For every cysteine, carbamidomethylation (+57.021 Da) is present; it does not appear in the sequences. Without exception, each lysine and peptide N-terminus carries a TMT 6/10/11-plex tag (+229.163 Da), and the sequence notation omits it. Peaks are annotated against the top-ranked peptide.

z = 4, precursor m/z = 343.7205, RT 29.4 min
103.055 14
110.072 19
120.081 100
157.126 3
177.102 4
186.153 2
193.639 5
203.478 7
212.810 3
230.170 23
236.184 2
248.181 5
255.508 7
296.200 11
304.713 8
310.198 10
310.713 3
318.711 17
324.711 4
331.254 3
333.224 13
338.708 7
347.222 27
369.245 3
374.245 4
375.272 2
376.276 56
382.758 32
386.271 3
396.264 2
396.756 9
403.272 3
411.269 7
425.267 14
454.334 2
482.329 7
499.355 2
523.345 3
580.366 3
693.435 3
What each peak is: 376.276 (y1); 523.345 (y2); 580.366 (y3); 386.271 (b1); 193.639 (b1(2+)); 499.355 (b2); 318.711 (b3(2+)); 212.810 (b3(3+)); 693.435 (b4); 347.222 (b4(2+)); 396.756 (b5(2+)); 425.267 (b6(2+)); 482.329 (b2-NH3); 310.198 (b3-NH3(2+)); 338.708 (b4-NH3(2+)); 110.072 (imm. H); 120.081 (imm. F); 230.170 (whole tag)
Potential peptides: {"RIHGVGFK": 0.99}
Modified residues: only the fixed ones
Chemical formula: C58[13C]8H108N16[15N]2O13
Monoisotopic mass: 1370.8552 Da
Mass error: -1.7 ppm
Explained intensity: 69%
Backbone bonds with an ion: 7 of 7
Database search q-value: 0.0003
Species: Mus musculus

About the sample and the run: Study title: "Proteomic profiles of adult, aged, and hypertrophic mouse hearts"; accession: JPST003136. Species: Mus musculus. The study examines how protein isoform usage in the mouse heart changes with age and with isoproterenol-induced pathological hypertrophy, compared with the fetal gene program. Adult and aged mice of both sexes received saline or isoproterenol by osmotic pump for 7 or 14 days. Left ventricle proteomes were multiplexed with TMT 10-plex. Recorded for this sample: strain: C57BL/6J; material: heart left ventricle. The digest was prepared with trypsin. For these measurements the instrument was Q Exactive and fragmentation was done by HCD.